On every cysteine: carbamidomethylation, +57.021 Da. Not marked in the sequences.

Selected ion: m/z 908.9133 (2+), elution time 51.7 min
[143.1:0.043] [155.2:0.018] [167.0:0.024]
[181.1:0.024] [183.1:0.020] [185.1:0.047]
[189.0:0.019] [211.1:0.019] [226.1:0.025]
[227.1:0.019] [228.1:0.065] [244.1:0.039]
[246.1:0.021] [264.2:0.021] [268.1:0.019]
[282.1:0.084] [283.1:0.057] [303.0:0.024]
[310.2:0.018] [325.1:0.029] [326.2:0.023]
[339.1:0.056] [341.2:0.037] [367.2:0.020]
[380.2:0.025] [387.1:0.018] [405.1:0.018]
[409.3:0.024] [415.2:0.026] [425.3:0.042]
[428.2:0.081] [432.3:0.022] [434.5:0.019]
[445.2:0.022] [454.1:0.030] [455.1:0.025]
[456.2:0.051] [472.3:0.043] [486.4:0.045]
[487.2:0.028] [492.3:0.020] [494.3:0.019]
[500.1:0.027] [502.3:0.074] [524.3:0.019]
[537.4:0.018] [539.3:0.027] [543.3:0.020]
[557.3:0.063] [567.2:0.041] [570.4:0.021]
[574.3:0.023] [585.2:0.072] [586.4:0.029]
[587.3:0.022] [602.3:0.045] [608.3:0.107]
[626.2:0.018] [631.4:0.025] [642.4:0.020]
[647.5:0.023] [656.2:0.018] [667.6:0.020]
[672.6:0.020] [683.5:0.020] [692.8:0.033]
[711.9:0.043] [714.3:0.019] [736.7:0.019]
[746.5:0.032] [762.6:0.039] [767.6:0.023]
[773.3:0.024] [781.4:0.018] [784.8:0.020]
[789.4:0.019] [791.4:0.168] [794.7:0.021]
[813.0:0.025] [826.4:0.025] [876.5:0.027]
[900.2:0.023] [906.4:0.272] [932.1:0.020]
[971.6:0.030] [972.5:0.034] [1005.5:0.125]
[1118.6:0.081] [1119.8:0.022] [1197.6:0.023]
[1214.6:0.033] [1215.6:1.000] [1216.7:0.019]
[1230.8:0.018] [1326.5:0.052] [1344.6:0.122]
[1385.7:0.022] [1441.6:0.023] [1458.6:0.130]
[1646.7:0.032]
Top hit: GIGMNEPLVDCEGYPR(+10.01)
Confidence in the match: 99%
Elemental formula: C70[13C]6H119N17[15N]4O26S2 | Theoretical neutral mass: 1815.8159 Da | Precursor mass error: -2.1 ppm | Intensity explained: 61% | Bond coverage: 13 of 15 | Neutral mass: 1815.812 Da | Order not shown by the fragments: G1-I2, G13-Y14
Identified fragments: a2+ (143.1) | y1-H2O+ (167.0) | y1+ (185.1) | b3+ (228.1) | y2-H2O+ (264.2) | y2+ (282.1) | b4-H2O+ (341.2) | y3-NH3+ (428.2) | b5-NH3+ (456.2) | y4+ (502.3) | a6+ (574.3) | b6-NH3+ (585.2) | b6-NH3+ 13C (586.4) | b6+ (602.3) | y10++ (608.3) | y5+ (631.4) | y6-H2O+ (773.3) | y6+ (791.4) | y7+ (906.4) | y8+ (1005.5) | y9+ (1118.6) | y10-H2O+ (1197.6) | y10+ (1215.6) | y10+ 13C (1216.7) | y11-H2O+ (1326.5) | y11+ (1344.6) | y12-NH3+ (1441.6) | y12+ (1458.6) | y14+ (1646.7)

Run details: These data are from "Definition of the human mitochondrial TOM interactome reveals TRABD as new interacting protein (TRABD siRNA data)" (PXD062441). Material from Homo sapiens was analysed. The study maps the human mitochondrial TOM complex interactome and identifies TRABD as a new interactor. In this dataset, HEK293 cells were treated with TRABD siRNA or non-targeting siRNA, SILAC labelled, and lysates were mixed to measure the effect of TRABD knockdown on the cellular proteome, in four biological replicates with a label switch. SILAC-labelled HEK293 Flp-In T-REx cells, siRNA knockdown for 72 h, equal lysate amounts mixed, urea lysis, reduction/alkylation, tryptic in-solution digestion; Vanquish Neo UHPLC coupled to Orbitrap Ascend Tribrid. Sample details: strain: HEK293 Flp-In T-REx; material: whole cell lysate; medium: SILAC DMEM high glucose with 10% dialyzed FBS; time: 72 h after siRNA transfection; silac mix: TRABD siRNA versus non-targeting siRNA. Protein cleavage by trypsin. Setup: Orbitrap Ascend, HCD. Expect fragment mass errors of up to 0.5 m/z.